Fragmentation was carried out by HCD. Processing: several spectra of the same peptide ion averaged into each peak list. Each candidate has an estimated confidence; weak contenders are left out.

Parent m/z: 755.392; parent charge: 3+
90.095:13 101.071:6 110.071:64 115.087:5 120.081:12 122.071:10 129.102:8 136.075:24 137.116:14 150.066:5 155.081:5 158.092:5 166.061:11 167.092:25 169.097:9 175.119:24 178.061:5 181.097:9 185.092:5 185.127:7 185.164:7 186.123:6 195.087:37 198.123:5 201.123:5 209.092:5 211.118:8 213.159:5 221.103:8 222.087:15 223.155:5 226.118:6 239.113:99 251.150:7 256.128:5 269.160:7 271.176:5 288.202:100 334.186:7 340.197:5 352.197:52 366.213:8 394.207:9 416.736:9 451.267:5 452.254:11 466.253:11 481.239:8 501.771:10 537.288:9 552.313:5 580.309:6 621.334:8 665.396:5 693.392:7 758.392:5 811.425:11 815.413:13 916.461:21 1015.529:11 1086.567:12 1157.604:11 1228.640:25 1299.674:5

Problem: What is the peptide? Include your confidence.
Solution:
1) THLVSPAM(cam)AAAAAVTGHFADIR, very strong

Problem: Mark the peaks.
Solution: 288.202: y2, 239.113: b2, 110.071: H immonium, 352.197: b3, 195.087: int. GH, 167.092: int. GH-CO, 1228.640: y12, 175.119: y1, 916.461: y8, 815.413: y7, 1086.567: y10, 120.081: F immonium, 1015.529: y9, 1157.604: y11, 169.097: int. PA, 621.334: y5, 211.118: a2, 221.103: b2-H2O, 251.150: int. HL, 185.164: int. LV-CO, 334.186: b3-H2O, 185.092: int. SP, 271.176: y2-NH3, 758.392: y6, 451.267: b4, 223.155: int. HL-CO, 213.159: int. LV, 158.092: y1-NH3, 201.123: int. VT, 256.128: int. SPA, 1299.674: y13

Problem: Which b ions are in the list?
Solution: b2, b3 and b4.

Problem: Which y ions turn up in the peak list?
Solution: y1, y2, y5, y6, y7, y8, y9, y10, y11, y12 and y13.

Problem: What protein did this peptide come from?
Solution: 3-isopropylmalate dehydratase large subunit (leuC, P0A6A6), residues 442 to 463.

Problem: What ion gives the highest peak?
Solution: m/z 288.202 = y2; the last 2 residues (IR), charge 1+.